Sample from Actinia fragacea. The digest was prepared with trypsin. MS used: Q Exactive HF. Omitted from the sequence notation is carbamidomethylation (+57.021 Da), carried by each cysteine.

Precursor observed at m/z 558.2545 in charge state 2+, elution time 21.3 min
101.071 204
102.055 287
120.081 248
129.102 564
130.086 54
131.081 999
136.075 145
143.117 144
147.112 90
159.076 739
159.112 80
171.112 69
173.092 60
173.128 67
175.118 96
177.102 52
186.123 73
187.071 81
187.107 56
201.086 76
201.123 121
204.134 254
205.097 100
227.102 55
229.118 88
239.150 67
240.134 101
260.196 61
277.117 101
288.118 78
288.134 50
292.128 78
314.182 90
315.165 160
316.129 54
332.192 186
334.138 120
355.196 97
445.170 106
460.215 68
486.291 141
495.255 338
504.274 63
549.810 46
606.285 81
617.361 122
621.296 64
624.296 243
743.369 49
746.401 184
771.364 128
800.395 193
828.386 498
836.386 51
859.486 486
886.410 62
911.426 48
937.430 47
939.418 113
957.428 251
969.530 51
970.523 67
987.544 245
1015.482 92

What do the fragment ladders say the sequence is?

Given a precursor m/z of 558.2545 and a charge of 2+, the neutral mass equals 1114.494 Da.

y ions read from the C-terminal end; the starting point is water plus a proton (19.018):
y1 147.112: +128.094 = K
y2 204.134: +57.022 = G
y3 332.192: +128.058 = Q
y4 495.255: +163.063 = Y
y5 624.296: +129.041 = E
y6 771.364: +147.068 = F
y7 828.386: +57.022 = G
y8 957.428: +129.042 = E
Going from the last y ion to the whole peptide (MH+): 158.07 = a gap that may be A + S, or G + T (this step gives no order)

b ions read from the N-terminal end; the starting point is a proton (1.007):
b2 159.076: +158.069 = a gap that may be A + S, or G + T (this step gives no order)
b3 288.118: +129.042 = E

Partial sequence: [158.069]EGFEYQGK.

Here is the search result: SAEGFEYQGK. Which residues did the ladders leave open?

Gap 158.069 -> SA (158.069)
Peptide mass: 1114.493 Da (calculated).

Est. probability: 99%
Matched peaks: Q immonium (101.071), E immonium (102.055), F immonium (120.081), y1-H2O (129.102), y1-NH3 (130.086), a2 (131.081), Y immonium (136.075), y1 (147.112), b2 (159.076), internal AE-CO (173.092), internal GF-CO (177.102), y2-H2O (186.123), internal EG (187.071), y2-NH3 (187.107), internal AE (201.086), y2 (204.134), internal GF (205.097), internal FE (277.117), b3 (288.118), internal YQ (292.128), y3-H2O (314.182), y3-NH3 (315.165), internal EGF-H2O (316.129), y3 (332.192), internal EGF (334.138), y4 (495.255), y5-H2O (606.285), y5 (624.296), y6 (771.364), y7 (828.386), y8-H2O (939.418), y8 (957.428)